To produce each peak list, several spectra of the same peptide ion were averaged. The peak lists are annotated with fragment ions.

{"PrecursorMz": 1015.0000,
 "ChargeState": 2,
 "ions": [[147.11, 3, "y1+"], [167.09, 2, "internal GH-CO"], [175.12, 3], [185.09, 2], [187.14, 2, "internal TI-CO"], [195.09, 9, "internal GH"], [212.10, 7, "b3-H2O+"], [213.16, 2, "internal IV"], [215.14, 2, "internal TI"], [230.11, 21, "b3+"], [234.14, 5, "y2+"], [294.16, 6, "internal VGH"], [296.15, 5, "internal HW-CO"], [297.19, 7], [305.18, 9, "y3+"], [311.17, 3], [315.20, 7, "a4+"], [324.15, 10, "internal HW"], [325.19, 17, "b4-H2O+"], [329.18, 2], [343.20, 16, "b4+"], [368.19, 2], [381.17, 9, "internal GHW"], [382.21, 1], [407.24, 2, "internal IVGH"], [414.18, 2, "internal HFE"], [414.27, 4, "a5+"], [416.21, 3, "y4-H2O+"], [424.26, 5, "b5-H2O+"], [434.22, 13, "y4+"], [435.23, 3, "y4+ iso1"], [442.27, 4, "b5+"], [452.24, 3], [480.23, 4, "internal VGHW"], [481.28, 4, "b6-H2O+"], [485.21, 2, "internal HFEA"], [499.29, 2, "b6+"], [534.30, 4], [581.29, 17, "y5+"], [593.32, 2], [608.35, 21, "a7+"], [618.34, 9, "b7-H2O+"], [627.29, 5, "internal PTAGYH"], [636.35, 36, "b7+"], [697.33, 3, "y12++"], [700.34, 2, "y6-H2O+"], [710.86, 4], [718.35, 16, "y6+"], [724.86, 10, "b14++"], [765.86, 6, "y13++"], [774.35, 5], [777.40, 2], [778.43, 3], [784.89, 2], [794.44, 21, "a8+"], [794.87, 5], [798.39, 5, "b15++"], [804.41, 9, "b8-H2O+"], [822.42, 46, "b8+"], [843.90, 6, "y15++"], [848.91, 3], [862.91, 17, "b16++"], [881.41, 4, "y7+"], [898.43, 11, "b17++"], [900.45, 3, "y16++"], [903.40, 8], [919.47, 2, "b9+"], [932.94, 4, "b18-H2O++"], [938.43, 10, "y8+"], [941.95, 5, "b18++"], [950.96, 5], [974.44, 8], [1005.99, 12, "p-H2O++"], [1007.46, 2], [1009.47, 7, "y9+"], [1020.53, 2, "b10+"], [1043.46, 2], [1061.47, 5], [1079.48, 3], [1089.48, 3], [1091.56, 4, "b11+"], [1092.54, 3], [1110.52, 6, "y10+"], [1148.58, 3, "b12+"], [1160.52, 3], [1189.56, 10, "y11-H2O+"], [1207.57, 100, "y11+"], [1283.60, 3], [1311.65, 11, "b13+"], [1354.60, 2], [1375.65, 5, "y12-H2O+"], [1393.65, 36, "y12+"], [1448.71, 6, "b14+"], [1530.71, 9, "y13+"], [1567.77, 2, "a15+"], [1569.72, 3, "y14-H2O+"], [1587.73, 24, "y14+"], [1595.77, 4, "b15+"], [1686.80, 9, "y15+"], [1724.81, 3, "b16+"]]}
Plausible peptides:
1) GATIVGHWPTAGYHFEASK: very high
Theoretical neutral mass: 2027.9854 Da
Bond coverage: 16 of 18
Species: Escherichia coli
Order taken from the database: G1-T3

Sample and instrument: Organism: Escherichia coli. Fragmentation technique: HCD.